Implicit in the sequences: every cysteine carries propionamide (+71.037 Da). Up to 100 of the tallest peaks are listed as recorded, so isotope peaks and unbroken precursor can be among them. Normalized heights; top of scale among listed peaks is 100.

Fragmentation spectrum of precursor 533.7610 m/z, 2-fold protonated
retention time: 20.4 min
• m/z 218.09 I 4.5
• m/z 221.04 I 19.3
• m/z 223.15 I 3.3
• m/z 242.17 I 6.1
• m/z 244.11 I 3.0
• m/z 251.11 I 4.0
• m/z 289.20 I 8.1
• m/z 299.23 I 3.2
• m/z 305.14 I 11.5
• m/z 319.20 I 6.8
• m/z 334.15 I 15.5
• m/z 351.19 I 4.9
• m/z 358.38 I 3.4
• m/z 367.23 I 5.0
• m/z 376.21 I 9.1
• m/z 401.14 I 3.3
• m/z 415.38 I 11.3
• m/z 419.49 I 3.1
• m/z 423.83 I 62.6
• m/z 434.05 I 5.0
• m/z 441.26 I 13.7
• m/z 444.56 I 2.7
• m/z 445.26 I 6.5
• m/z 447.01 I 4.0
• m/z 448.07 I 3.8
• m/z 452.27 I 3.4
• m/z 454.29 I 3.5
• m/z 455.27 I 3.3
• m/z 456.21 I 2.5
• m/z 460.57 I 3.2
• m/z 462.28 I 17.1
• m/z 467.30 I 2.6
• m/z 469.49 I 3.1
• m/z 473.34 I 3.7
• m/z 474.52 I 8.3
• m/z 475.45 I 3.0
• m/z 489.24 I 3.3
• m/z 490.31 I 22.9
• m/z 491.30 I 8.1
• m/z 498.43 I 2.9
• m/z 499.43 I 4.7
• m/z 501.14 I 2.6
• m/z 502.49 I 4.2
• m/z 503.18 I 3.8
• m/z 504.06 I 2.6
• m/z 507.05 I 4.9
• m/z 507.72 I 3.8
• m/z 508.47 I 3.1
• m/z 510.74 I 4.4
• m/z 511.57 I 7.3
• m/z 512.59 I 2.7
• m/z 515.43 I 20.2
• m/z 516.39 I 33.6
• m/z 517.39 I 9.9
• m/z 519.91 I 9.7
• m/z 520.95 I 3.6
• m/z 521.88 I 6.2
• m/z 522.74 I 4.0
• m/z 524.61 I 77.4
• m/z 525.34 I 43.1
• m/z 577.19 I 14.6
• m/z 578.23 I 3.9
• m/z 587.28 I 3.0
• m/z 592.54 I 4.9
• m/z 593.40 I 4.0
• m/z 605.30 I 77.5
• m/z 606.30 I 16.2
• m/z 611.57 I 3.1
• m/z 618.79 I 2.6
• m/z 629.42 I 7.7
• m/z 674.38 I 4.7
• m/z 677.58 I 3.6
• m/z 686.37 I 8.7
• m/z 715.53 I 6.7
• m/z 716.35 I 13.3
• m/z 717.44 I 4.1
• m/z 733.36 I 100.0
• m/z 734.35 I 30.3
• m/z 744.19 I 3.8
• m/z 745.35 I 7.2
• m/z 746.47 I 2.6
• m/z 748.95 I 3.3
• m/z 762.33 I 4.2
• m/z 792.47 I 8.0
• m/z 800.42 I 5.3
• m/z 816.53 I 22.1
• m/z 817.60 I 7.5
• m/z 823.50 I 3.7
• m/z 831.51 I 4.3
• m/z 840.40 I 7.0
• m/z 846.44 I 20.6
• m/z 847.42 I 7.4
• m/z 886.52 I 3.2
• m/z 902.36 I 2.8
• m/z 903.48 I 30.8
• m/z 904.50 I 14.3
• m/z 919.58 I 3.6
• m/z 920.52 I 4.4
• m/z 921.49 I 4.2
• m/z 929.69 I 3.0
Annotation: y2 at 218.09 | y3 at 305.14 | y4 at 376.21 | y5 at 490.31 | y6 at 605.30 | y7 at 733.36 | y8 at 846.44 | y8^2 at 423.83 | y9 at 903.48 | b2 at 221.04 | b3 at 334.15 | b4 at 462.28 | b5 at 577.19 | b7 at 762.33 | y6-18 at 587.28 | y7-17 at 716.35 | b4-17 at 445.26 | b6-17 at 674.38 | b7-17 at 745.35 | b9-18 at 902.36 | parent-18^2 at 524.61 | y5+i at 491.30 | b5+i at 578.23 | y6+i at 606.30 | y7-17+i at 717.44 | y7+i at 734.35 | b7-17+i at 746.47 | y8+i at 847.42 | y9+i at 904.50
Best match: YGLQDNASAK (prob. 99%)
Intensity explained: 58%

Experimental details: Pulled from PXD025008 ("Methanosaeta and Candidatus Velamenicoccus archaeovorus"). Metaproteomics of a methanogenic limonene-degrading enrichment culture containing Methanosaeta and the Omnitrophica (OP3) epibiont Candidatus Velamenicoccus archaeovorus, to study its predatory metabolism. Two replicate cultures were split by differential centrifugation into three cell fractions (10kS cells, 100S aggregates, 100S cells), each separated by SDS-PAGE into 10 gel slices. Sample conditions: run type: fraction series; organism: Methanosaeta and Candidatus Velamenicoccus archaeovorus (enrichment culture); material: cells; medium: methanogenic medium with limonene as carbon source; extract: 10 000 S pellet (10kS cells); fraction: gel slice 04. The digesting enzyme was trypsin. Instrument and fragmentation method: LTQ Orbitrap Velos, CID. Fragment tolerance: 0.5 m/z.